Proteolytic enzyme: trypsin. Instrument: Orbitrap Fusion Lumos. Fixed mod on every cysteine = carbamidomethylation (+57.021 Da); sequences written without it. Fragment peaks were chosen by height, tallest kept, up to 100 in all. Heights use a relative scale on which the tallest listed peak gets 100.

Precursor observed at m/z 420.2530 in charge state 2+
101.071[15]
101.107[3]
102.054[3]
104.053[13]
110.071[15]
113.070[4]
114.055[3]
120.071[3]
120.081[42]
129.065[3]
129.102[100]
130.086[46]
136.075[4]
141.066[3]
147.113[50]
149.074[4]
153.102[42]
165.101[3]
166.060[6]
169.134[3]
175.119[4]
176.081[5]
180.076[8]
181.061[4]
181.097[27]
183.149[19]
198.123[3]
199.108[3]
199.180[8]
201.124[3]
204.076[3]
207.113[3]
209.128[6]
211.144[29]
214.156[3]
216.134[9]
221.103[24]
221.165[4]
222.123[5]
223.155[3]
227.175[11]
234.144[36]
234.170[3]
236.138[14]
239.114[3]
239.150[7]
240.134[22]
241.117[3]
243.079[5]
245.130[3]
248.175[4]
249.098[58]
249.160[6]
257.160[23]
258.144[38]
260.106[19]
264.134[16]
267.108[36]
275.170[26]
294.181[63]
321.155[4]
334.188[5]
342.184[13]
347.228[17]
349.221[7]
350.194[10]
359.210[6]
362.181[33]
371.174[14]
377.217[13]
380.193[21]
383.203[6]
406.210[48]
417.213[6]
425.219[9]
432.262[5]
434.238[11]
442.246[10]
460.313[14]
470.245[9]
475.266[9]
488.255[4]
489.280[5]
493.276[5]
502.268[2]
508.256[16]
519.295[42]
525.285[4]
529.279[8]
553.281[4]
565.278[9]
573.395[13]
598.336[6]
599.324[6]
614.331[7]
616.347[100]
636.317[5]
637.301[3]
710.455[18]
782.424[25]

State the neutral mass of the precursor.
Result 838.491 Da; calc: (m/z − 1.00728) × 2.

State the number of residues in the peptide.
7 amino acid residues.

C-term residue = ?
K (lysine).

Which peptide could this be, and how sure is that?
EHLITVK
ID confidence: near certain

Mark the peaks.
129.102: y1-H2O+
249.098: b2-H2O+
147.113: y1+
130.086: y1-NH3+
267.108: b2+
362.181: b3-H2O+
380.193: b3+
710.455: y6+
347.228: y3+
110.071: H immonium
460.313: y4+
573.395: y5+
475.266: b4-H2O+
493.276: b4+
102.054: a1+
101.107: K immonium
239.114: a2+

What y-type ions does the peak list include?
y1, y3, y4, y5 and y6.

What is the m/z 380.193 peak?
m/z 380.193 corresponds to b3+, i.e. the first 3 residues (EHL), charge 1+.